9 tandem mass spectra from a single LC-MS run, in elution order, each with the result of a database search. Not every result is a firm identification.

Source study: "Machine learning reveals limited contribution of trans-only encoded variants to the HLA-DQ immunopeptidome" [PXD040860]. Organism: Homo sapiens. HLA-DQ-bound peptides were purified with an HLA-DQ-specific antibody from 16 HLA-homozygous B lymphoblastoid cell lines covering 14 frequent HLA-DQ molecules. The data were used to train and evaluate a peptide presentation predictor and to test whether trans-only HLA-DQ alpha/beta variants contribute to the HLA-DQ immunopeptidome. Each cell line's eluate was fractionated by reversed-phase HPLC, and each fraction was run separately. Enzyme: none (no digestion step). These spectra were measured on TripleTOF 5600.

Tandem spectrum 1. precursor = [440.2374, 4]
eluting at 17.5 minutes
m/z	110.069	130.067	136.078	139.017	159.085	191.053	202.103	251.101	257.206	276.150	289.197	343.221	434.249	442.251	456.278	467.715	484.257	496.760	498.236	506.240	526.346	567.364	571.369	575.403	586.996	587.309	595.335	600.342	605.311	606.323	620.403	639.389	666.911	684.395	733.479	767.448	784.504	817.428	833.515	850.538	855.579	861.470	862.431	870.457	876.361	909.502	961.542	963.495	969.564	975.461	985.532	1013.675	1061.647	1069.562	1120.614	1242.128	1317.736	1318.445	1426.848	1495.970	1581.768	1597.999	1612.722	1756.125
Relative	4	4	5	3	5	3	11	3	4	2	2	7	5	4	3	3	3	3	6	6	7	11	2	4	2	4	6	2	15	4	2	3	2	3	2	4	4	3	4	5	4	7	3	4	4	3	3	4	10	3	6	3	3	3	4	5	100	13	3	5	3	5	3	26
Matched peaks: -
Best hit: unidentified

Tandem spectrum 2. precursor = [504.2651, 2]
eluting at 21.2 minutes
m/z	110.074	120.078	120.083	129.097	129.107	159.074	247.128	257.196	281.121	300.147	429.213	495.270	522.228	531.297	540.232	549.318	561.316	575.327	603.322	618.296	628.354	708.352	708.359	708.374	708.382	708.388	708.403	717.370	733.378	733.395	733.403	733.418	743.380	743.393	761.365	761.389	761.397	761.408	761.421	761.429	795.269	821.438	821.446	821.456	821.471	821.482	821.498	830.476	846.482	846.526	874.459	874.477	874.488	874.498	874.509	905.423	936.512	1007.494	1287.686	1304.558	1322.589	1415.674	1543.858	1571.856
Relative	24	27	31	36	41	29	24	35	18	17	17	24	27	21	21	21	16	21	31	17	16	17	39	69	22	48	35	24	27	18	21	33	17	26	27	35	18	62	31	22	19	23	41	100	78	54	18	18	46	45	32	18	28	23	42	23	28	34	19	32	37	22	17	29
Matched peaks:
  120.083 imm F
  159.074 a2
  247.128 y2
  300.147 b3
  429.213 b4-H2O
  495.270 precursor-H2O^2+
  561.316 y5
  575.327 a5
  603.322 b5
  708.374 y6
  733.403 a7
  743.380 b7-H2O
  761.397 b7
  821.456 y7
  846.482 a8
  874.477 b8
  936.512 y8
Best hit: ADLFRGTLD, very high, 98%

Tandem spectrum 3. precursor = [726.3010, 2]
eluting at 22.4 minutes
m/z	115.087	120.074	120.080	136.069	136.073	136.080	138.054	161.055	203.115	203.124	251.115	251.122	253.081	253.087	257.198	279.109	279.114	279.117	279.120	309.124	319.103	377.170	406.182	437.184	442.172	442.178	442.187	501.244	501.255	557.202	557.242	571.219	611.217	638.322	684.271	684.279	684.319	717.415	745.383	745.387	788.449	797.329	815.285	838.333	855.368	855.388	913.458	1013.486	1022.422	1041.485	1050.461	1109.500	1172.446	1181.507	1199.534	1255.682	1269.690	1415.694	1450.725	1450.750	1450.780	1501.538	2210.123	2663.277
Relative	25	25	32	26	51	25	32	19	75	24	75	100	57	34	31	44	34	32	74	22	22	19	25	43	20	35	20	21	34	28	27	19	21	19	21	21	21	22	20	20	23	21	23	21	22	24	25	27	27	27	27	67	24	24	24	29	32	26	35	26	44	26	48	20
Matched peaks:
  120.080 imm F
  136.073 imm Y
  251.122 a2
  253.087 y2
  279.117 b2
  442.178 b3
  684.319 b5
  838.333 b7-NH3
  855.368 b7
  1181.507 b11-H2O
  1199.534 b11
Best hit: FMYLEGNADSAM(+15.99)S, high, 85%

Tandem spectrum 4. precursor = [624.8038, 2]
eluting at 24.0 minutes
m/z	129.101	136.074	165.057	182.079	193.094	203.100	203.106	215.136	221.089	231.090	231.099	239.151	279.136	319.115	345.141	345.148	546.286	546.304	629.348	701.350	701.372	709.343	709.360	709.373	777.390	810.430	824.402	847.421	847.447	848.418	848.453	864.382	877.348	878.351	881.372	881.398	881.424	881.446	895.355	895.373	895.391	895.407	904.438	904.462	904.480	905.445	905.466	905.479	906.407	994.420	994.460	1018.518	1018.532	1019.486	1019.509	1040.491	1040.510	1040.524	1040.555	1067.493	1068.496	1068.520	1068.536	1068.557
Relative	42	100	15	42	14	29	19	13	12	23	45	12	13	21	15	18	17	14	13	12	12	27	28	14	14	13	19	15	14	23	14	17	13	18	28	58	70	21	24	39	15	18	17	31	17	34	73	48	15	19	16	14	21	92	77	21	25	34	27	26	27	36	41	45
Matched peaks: -
Best hit: unassigned

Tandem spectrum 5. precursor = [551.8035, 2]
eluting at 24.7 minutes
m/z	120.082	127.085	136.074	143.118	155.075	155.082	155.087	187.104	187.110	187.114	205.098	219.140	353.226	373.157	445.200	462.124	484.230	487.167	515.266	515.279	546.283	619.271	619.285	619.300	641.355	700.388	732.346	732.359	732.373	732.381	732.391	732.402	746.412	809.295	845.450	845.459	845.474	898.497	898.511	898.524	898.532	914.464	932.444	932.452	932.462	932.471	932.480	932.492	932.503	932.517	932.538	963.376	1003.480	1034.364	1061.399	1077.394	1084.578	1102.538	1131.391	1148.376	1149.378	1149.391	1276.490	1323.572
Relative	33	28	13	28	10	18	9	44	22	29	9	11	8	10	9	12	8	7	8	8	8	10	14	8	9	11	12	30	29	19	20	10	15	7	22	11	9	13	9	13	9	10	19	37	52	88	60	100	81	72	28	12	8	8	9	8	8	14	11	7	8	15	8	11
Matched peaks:
  143.118 a2
  205.098 y1
  353.226 b4-H2O
  619.285 y4
  732.373 y5
  845.450 y6
  898.497 b8
  914.464 y7-H2O
  932.480 y7
Best hit: AVSLIREEW, high, 90%

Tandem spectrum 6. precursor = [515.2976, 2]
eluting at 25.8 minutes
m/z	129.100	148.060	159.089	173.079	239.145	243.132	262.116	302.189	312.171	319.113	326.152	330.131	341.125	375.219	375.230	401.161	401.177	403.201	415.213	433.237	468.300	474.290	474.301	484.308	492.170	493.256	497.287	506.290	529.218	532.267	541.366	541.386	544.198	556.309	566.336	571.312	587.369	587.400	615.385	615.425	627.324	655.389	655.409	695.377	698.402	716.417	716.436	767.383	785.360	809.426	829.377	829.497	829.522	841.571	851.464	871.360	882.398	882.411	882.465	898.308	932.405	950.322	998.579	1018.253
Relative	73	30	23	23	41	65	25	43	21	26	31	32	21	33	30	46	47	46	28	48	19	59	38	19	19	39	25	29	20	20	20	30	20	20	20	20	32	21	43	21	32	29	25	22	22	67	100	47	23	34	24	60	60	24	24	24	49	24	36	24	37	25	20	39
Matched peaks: -
Best hit: unassigned

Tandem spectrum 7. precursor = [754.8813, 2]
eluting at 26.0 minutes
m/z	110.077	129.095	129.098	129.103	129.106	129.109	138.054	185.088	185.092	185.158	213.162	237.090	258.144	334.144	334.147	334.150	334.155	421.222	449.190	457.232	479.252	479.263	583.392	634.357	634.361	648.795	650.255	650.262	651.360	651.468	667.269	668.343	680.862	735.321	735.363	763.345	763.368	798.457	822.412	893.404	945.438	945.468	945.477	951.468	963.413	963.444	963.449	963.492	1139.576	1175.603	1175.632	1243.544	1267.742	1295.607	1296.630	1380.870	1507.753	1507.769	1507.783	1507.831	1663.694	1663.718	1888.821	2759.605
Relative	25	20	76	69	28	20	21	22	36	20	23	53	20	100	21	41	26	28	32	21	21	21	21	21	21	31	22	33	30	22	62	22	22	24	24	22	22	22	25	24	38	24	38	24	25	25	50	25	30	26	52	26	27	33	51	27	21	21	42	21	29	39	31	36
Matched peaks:
  185.158 a2
  213.162 b2
  237.090 y2
  334.144 y3
  421.222 y8^2+
  479.252 b9-H2O^2+
  648.795 y12^2+
  668.343 b6
  1175.603 b11
  1296.630 y12
Best hit: VIPDENGHISIPSM, moderate, 70%

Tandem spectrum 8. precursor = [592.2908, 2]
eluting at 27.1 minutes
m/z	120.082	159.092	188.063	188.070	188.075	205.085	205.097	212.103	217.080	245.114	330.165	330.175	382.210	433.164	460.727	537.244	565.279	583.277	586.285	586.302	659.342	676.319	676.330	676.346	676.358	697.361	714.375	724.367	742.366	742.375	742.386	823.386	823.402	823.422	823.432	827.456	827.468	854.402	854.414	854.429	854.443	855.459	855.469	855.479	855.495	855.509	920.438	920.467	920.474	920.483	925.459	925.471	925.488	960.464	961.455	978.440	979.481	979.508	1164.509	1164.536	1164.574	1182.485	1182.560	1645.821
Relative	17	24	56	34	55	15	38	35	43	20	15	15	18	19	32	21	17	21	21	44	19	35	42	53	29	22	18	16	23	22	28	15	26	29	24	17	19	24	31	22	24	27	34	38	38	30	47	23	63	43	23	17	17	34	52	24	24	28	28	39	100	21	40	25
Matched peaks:
  159.092 imm W
  205.097 y1
  217.080 b2
  330.165 b3
  586.302 y5
  854.414 y8
  979.481 b10
Best hit: SELPGNPNAVW, moderate, 75%

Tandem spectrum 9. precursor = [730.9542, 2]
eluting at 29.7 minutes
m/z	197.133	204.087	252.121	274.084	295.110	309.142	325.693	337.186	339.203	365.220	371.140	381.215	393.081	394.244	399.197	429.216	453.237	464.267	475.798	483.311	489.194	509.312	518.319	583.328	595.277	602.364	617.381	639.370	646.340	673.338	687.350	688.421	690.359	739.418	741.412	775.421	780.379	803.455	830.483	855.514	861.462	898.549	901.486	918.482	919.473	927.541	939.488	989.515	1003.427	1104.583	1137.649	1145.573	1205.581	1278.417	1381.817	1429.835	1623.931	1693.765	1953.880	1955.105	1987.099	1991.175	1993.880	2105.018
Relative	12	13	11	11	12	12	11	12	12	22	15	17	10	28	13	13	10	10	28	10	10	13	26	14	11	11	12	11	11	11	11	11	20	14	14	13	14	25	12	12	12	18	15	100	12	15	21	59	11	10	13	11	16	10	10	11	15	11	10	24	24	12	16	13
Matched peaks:
  365.220 a3
  464.267 b4
  861.462 b8
  898.549 y8
  989.515 b9
Best hit: KTYAVGIQQVLLK, moderate, 65%